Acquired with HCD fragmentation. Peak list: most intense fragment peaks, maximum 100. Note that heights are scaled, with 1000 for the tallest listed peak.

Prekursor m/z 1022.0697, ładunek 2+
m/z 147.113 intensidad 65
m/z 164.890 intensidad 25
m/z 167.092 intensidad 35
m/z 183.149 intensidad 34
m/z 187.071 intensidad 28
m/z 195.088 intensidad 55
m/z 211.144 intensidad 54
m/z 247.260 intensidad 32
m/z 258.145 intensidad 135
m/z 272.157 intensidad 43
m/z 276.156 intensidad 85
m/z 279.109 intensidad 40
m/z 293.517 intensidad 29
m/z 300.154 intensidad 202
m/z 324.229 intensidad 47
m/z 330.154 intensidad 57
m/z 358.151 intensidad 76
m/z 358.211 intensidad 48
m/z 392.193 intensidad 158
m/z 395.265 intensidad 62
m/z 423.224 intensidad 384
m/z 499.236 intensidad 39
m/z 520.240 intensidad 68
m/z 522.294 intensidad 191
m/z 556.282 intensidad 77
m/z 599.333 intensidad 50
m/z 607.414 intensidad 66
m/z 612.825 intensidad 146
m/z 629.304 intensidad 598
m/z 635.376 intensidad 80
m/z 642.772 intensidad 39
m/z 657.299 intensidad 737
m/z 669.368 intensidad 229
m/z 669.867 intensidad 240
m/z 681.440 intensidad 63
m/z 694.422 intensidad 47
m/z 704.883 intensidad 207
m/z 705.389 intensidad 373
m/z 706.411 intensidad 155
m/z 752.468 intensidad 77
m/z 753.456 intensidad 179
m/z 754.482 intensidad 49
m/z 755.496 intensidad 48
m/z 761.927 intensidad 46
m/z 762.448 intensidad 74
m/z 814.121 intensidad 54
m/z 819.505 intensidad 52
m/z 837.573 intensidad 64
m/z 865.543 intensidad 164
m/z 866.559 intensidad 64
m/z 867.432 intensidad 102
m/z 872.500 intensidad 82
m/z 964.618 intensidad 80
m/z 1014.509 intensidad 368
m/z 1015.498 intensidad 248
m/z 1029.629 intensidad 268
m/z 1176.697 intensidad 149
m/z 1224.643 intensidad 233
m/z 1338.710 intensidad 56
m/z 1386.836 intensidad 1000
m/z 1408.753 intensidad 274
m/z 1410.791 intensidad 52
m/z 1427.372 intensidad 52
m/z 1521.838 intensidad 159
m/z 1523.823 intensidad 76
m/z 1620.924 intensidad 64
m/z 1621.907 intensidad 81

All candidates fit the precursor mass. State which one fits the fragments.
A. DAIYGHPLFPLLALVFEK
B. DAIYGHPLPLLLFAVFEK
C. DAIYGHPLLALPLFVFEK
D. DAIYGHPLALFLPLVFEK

Final answer: A, DAIYGHPLFPLLALVFEK.

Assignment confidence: 99%
Ions assigned: 147.113 = y1 | 167.092 = internal GH-CO | 183.149 = internal PL-CO | 187.071 = b2 | 195.088 = internal GH | 211.144 = internal PL | 258.145 = y2-H2O | 272.157 = a3 | 276.156 = y2 | 300.154 = b3 | 324.229 = internal PLL | 358.151 = internal YGH | 358.211 = internal PLF | 395.265 = internal PLLA | 423.224 = y3 | 520.240 = b5 | 522.294 = y4 | 556.282 = b10(2+) | 607.414 = internal PLLALV | 612.825 = b11(2+) | 629.304 = a6 | 635.376 = y5 | 657.299 = b6 | 669.368 = b12(2+) | 669.867 = b12(2+)+i | 704.883 = b13(2+) | 706.411 = y6 | 753.456 = y13-H2O(2+) | 762.448 = y13(2+) | 819.505 = y7 | 867.432 = b8 | 872.500 = y15(2+) | 1014.509 = b9 | 1029.629 = y9 | 1176.697 = y10 | 1224.643 = b11 | 1386.836 = y12 | 1408.753 = b13 | 1521.838 = b14 | 1620.924 = b15